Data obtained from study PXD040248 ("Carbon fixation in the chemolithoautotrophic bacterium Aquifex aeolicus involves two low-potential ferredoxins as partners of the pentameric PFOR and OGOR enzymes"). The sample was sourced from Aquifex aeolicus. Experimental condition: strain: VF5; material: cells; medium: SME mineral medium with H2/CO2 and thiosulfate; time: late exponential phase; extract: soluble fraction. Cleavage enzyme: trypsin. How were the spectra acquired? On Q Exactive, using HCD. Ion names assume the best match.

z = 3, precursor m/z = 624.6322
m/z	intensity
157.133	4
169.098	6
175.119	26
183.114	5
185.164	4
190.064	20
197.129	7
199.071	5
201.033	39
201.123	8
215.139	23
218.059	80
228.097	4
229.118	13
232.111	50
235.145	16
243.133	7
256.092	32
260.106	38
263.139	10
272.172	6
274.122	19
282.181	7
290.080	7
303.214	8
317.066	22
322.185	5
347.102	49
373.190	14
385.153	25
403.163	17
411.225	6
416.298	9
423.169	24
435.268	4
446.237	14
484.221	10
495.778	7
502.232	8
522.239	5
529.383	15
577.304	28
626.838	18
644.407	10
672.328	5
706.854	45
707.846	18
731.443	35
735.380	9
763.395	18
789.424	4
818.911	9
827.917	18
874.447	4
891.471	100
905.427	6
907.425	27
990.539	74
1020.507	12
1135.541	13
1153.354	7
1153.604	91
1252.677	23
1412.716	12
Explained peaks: 175.12 (y1), 303.21 (y2), 416.30 (y3), 529.38 (y4), 644.41 (y5), 731.44 (y6), 891.47 (y7), 446.24 (y7^2), 990.54 (y8), 495.78 (y8^2), 1153.60 (y9), 577.30 (y9^2), 1252.68 (y10), 626.84 (y10^2), 1412.72 (y11), 706.85 (y11^2), 763.40 (y12^2), 827.92 (y13^2), 218.06 (b2), 347.10 (b3), 874.45 (y7-NH3), 818.91 (y13-H2O^2), 190.06 (a2), 201.12 (DL-CO internal), 215.14 (EI-CO internal), 229.12 (DL internal), 232.11 (C[+57.0215]V-CO internal), 235.15 (VY-CO internal), 243.13 (EI internal), 260.11 (C[+57.0215]V internal), 263.14 (VY internal), 274.12 (IC[+57.0215] internal), 290.08 (C[+57.0215]E internal), 373.19 (IC[+57.0215]V internal), 385.15 (C[+57.0215]EI-H2O internal), 403.16 (C[+57.0215]EI internal), 423.17 (C[+57.0215]VY internal), 502.23 (EIC[+57.0215]V internal), 522.24 (C[+57.0215]VYV internal)
Proposed peptide: GC[+57.0215]EIC[+57.0215]VYVC[+57.0215]SDLLKR
Est. probability: 0.99
PTMs: carbamidomethylation on C2, carbamidomethylation on C5 and carbamidomethylation on C9
Theoretical neutral mass: 1870.8740 Da
Error: +0.4 ppm
Explained intensity: 79%
Backbone bonds with an ion: 13 of 14
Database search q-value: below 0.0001
Protein match: Ferredoxin oxidoreductase 2 subunit ForD (forD2, O67232)
Protein positions: 48-62
Neutral mass: 1870.875 Da
Residues the ladder does not order: G1-C2